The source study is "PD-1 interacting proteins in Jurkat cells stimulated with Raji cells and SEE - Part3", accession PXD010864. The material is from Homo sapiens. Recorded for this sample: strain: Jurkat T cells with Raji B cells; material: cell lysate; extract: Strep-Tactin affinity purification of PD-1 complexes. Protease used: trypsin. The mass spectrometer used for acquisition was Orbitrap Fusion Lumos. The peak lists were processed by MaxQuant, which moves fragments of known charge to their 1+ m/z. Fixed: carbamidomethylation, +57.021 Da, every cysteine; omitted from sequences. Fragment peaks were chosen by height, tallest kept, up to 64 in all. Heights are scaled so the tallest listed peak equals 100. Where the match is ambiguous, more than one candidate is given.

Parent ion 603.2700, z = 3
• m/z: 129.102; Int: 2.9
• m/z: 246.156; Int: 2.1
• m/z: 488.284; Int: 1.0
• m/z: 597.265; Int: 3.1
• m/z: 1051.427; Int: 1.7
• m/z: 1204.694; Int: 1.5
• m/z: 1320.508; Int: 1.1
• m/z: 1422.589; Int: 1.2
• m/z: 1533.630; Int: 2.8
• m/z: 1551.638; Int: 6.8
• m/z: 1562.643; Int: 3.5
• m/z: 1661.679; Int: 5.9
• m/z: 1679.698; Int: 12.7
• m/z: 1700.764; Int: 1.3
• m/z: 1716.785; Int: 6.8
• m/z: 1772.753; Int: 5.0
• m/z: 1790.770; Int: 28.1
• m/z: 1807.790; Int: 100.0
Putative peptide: KQELEEICHDLEAR with a calcium ion in place of two protons (+37.947 Da) (unlocalised) (0.40)
Precursor neutral mass: 1806.788 Da
What each peak is: 1807.79 precursor+ | 1679.70 y13+ | 1551.64 y12+ | 1661.68 y13-H2O+ | 1562.64 b12+ | 597.27 precursor-H2O+++ | 1533.63 y12-H2O+ | 246.16 y2+ | 1051.43 y8+ | 1422.59 y11+ | 1320.51 b10+ | 488.28 y4+